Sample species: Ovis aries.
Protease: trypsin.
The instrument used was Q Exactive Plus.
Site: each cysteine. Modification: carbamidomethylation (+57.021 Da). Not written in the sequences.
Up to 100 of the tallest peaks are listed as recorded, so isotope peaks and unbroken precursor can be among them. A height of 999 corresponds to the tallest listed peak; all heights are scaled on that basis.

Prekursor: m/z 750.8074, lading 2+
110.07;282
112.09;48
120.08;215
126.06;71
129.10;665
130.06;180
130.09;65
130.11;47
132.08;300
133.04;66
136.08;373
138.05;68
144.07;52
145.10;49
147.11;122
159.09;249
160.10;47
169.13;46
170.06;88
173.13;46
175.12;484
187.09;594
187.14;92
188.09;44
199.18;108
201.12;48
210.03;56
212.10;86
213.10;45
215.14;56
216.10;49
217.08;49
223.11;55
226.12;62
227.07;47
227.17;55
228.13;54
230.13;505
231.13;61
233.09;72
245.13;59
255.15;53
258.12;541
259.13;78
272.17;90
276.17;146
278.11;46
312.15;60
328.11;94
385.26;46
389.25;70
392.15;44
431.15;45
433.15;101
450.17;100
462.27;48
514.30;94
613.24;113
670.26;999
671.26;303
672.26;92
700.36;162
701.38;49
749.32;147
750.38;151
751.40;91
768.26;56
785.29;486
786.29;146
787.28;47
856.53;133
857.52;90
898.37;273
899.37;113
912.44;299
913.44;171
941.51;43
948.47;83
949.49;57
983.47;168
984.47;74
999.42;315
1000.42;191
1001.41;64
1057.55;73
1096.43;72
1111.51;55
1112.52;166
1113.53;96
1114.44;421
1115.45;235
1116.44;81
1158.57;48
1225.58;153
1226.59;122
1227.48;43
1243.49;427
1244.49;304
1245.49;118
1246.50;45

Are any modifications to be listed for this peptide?
No, there is none to report.

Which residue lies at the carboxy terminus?
R = arginine.

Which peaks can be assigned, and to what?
{"175.12": "y1 +R", "450.17": "y3 +CD", "613.24": "y4 +Y", "670.26": "y5 +G", "785.29": "y6 +D", "898.37": "y7 +L", "999.42": "y8 +T", "1114.44": "y9 +D", "1243.49": "y10 +E", "258.12": "b2 +AW", "433.15": "y3-NH3", "768.26": "y6-NH3", "1096.43": "y9-H2O", "230.13": "a2", "187.14": "int(TL-CO)", "215.14": "int(TL)", "217.08": "int(DT)", "431.15": "int(WED)", "112.09": "R-NH3 immonium", "133.04": "C(cam) immonium", "136.08": "Y immonium", "159.09": "W immonium", "160.10": "W immonium iso1", "231.13": "a2 iso1", "259.13": "b2 iso1", "671.26": "y5 iso1", "672.26": "y5 iso2", "786.29": "y6 iso1", "1000.42": "y8 iso1", "1115.45": "y9 iso1", "1116.44": "y9 iso2", "1244.49": "y10 iso1", "1245.49": "y10 iso2", "1246.50": "y10 iso3"}

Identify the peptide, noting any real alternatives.
AWEDTLDGYCDR - 99%
Likely interfering peptide: FKLEAPDADELPR, charge 2, m/z 750.89; its peaks: y2 272.17, b2 276.17, y3 385.26, b3 389.25, y4 514.30, y6 700.36, y8 912.44, y9 983.47, y10 1112.52